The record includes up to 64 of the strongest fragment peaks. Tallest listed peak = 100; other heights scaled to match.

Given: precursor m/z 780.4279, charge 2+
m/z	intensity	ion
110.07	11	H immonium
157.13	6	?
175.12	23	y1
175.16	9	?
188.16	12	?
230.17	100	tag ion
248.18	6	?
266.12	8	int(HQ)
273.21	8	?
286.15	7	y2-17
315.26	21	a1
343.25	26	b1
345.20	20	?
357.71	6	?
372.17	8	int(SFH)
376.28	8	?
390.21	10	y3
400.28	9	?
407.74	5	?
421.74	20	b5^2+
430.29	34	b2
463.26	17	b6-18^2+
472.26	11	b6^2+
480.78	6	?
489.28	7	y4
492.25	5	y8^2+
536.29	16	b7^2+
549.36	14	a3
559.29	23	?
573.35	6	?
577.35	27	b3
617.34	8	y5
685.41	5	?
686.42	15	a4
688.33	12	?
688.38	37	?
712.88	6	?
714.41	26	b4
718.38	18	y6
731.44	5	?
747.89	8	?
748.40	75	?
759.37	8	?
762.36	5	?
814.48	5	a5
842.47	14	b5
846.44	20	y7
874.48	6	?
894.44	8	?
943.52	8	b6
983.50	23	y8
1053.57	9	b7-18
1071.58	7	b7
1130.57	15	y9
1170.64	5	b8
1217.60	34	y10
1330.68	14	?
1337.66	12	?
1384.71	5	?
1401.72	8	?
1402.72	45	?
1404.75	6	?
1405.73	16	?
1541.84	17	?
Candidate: [+229.1629]-LSFHQTQVSQR (99%)
Mods: a TMT 6/10/11-plex tag on the N-terminus; Molecular formula: C65[13C]4H111N20[15N]O20; Share of listed intensity explained: 58%; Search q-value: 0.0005; Taxon: Mus musculus

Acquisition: The sample comes from Mus musculus. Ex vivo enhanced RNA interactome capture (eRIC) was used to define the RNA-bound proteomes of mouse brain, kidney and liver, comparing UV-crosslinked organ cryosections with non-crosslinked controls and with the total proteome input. Experimental condition: strain: C57BL/6J; genotype: wild type. Proteins were cut into peptides with trypsin. Data were collected on Orbitrap Fusion Lumos.